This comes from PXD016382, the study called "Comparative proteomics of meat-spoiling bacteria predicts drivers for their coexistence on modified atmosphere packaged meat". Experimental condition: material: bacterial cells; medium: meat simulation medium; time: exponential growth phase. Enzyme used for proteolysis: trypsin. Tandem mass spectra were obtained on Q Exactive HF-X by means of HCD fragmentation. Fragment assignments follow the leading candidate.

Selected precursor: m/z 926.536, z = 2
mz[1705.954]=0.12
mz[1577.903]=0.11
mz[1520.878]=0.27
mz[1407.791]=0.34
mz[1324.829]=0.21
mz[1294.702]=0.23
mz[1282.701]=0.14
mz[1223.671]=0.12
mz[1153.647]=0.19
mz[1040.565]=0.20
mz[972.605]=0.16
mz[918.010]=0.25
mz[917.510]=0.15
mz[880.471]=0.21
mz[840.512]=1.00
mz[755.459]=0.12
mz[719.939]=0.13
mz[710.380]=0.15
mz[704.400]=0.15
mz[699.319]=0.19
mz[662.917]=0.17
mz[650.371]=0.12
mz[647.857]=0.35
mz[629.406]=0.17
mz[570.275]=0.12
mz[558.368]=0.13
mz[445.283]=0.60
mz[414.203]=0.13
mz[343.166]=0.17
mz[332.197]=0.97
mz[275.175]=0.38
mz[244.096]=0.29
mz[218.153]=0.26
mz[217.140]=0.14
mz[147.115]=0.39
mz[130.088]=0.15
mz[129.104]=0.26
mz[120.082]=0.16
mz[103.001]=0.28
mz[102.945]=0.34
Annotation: 147.12 y1 +K, 218.15 y2 +A, 275.18 y3 +G, 332.20 y4 +G, 445.28 y5 +I, 558.37 y6 +I, 629.41 y7 +A, 972.61 y10 +PFV, 1324.83 y13 +PVR, 662.92 y13 2+, 719.94 y14 2+ +N, 755.46 y15 2+ +A, 840.51 y17 2+ +AV, 244.10 b3 +GDA, 343.17 b4 +V, 414.20 b5 +A, 880.47 b9, 1223.67 b12 +PFV, 1294.70 b13 +A, 647.86 b13 2+, 1407.79 b14 +I, 704.40 b14 2+, 1520.88 b15 +I, 1577.90 b16 +G, 1705.95 b18 +GA, 129.10 y1-H2O, 130.09 y1-NH3, 120.08 immonium F
First choice: GDAVANPVRPFVAIIGGAK
Estimated probability: 0.99
Modified residues: none | Calculated mass: 1851.0367 Da | Matched intensity: 77% | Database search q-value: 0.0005 | Cleavage: one end was not made by the enzyme | Stretches of unproven order: G1-D2, P7-R9, P10-V12